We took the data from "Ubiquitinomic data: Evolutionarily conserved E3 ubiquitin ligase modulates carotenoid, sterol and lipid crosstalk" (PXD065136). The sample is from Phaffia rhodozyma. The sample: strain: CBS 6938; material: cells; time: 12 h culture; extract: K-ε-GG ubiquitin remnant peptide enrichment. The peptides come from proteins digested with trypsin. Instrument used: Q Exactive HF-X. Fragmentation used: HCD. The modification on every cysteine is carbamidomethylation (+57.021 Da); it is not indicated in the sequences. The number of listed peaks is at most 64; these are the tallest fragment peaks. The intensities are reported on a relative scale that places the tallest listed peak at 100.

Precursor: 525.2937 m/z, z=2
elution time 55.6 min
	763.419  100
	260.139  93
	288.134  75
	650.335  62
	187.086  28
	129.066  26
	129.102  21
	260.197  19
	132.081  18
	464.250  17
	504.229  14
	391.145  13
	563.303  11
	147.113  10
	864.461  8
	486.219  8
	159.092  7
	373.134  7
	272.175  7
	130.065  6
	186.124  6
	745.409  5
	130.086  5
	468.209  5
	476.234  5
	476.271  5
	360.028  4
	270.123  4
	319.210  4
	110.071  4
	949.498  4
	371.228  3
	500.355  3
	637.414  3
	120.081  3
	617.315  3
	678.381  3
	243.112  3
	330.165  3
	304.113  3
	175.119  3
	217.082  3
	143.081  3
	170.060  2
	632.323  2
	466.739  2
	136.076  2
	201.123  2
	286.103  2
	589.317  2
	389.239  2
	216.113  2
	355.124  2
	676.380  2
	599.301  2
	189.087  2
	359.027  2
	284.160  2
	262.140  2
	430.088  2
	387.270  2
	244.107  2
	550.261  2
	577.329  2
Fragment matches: 147.113 [y1 +K], 464.250 [y4 +PGY], 577.329 [y5 +I], 678.381 [y6 +T], 864.461 [y7 +W], 186.124 [b2 +GK], 129.102 [y1-H2O], 130.086 [y1-NH3], 136.076 [imm(Y)], 159.092 [imm(W)]
ID: GKWTIPGYK (fairly high)
Molecular formula: C51H76N12O12
Precursor error: +2.2 ppm
Share of listed intensity explained: 12%
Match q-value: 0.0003
Protein match: ATP synthase subunit d, mitochondrial (A0A0F7SM68)
Residues the ladder does not order: G1-K2, P6-Y8
Probably co-isolated: TWISSSEIK/2 at m/z 525.78, with 260.197 [y2], 288.134 [b2], 389.239 [y3], 476.271 [y4], 563.303 [y5], 650.335 [y6], 763.419 [y7], 949.498 [y8]